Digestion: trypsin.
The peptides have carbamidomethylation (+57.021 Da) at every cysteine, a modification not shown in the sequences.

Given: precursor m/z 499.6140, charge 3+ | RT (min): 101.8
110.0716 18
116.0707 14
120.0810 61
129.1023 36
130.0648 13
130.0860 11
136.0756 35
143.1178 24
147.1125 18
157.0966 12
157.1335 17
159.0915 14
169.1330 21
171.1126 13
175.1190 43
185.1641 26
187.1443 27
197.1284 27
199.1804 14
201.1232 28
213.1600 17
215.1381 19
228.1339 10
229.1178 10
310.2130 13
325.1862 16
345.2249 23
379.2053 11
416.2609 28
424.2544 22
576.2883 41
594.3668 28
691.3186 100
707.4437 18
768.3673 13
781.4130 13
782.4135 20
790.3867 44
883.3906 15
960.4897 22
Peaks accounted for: [(175.1190, "y1 +R"), (345.2249, "y3 +GL"), (416.2609, "y4 +A"), (576.2883, "y5 +C"), (691.3186, "y6 +D"), (790.3867, "y7 +V"), (960.4897, "y9 +GL"), (157.0966, "b2 +VG"), (228.1339, "b3 +A"), (325.1862, "b4 +P"), (424.2544, "b5 +V"), (707.4437, "b8 +IGL"), (129.1023, "a2"), (143.1178, "internal IG-CO"), (169.1330, "internal PV-CO"), (171.1126, "internal IG"), (185.1641, "internal VI-CO"), (197.1284, "internal PV"), (213.1600, "internal VI"), (310.2130, "internal PVI")]
Possible sequences:
* VGAPVIGLVDCAGLR, 99%
Modifications: only the fixed ones
Error: +1.4 ppm
Intensity explained: 58%
Backbone bonds with an ion: 11 of 14
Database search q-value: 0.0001
Precursor neutral mass: 1495.820 Da